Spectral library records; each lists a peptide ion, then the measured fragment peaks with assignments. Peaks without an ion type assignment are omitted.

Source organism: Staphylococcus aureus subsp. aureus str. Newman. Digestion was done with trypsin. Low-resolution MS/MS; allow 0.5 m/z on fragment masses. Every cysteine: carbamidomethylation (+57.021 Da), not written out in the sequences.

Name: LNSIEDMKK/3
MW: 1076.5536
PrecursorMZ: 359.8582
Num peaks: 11
147.0 76 y1
203.6 160 y3²⁺
211.1 59 b2-NH3
228.1 132 b2
261.2 59 y4²⁺
275.1 31 y2
416.7 90 y7-H2O²⁺
425.8 999 y7²⁺
482.8 763 y8²⁺
521.4 33 y4
672.4 22 b6
How sure: 0.99